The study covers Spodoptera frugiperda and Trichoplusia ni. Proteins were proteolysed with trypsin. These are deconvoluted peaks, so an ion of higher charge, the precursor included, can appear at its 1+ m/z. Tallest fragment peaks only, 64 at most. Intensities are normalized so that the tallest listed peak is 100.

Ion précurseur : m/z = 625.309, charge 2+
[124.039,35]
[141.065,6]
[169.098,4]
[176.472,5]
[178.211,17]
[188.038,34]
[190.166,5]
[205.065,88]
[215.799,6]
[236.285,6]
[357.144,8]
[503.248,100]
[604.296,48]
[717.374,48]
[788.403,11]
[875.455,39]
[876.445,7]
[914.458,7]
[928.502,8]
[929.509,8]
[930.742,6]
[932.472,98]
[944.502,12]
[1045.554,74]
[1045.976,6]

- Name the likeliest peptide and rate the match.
  GM[+15.9949]LGSALTPSGDK
Assignment confidence: 0.99

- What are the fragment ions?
  - 503.248: y5
- 604.296: y6
- 717.374: y7
- 875.455: y9
- 932.472: y10
- 1045.554: y11
- 205.065: b2
- 914.458: y10-H2O
- 141.065: b2-CH4SO
- 357.144: internal PSGD